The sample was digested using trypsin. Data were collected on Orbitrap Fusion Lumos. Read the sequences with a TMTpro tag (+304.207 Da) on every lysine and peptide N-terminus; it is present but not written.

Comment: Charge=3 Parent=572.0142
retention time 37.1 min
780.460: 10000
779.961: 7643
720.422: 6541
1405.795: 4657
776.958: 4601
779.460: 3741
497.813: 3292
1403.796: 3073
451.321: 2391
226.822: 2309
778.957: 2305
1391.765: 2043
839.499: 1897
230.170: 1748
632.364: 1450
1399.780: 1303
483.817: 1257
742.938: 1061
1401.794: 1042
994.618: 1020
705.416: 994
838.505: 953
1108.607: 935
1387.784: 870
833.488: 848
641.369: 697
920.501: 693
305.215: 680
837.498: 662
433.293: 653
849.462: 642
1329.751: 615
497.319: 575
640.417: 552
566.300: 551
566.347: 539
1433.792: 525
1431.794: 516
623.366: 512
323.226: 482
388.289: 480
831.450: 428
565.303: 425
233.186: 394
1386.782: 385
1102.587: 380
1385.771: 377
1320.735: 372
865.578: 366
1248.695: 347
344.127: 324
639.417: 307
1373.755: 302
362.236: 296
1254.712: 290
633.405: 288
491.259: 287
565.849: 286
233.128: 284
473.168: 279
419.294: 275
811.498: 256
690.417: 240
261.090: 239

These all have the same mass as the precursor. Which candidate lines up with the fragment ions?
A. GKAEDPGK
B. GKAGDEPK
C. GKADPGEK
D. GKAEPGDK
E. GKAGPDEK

Option D. In terms of matched b and y ions, the counts are 10 for A, 7 for B, 7 for C, 12 for D and 7 for E.

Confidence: 99%
Ions assigned: 305.215 tag ion, 362.236 b1, 433.293 b3(2+), 451.321 y1, 497.813 b4(2+), 565.849 b6-18(2+), 566.347 y2, 623.366 y3, 632.364 b7(2+), 720.422 y4, 831.450 y5-18, 849.462 y5, 865.578 b3, 920.501 y6, 994.618 b4